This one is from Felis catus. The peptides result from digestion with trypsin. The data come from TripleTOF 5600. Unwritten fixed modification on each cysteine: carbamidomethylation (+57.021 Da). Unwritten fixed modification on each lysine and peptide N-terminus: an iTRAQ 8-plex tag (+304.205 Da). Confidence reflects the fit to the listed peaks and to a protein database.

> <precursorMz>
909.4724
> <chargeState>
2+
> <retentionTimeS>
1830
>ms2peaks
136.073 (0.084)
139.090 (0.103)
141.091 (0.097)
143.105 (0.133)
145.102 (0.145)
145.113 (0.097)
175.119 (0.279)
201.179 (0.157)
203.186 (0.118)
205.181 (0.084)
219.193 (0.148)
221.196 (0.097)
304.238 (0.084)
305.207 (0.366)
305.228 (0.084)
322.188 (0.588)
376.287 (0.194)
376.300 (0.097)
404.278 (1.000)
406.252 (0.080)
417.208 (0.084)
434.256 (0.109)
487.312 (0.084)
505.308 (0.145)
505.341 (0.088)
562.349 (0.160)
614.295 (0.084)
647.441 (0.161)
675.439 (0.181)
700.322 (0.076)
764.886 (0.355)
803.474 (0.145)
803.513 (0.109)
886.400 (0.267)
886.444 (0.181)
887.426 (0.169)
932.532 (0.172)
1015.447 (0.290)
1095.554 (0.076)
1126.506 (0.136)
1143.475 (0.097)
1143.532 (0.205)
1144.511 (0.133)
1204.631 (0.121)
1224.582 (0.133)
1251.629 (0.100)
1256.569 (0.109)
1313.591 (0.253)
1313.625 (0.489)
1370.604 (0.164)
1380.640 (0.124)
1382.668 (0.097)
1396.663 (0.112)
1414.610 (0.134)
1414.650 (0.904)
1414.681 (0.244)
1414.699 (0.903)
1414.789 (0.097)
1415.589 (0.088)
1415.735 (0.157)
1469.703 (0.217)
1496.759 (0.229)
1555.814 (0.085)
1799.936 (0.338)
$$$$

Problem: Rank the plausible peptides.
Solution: VTGLQEGNTYEFR - secure

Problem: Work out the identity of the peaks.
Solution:
* 175.12 = y1+
* 322.19 = y2+
* 614.30 = y4+
* 886.40 = y7+
* 1015.45 = y8+
* 1256.57 = y10+
* 1313.63 = y11+
* 1414.65 = y12+
* 404.28 = b1+
* 562.35 = b3+
* 675.44 = b4+
* 932.53 = b6+
* 1204.63 = b9+
* 1496.76 = b11+
* 1396.66 = y12-H2O+
* 487.31 = b2-H2O+
* 376.29 = a1+
* 647.44 = a4+
* 136.07 = imm. Y

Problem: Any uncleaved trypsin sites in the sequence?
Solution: None.

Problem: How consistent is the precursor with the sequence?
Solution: The m/z should be 909.4704 in theory, so the error is +2.2 ppm.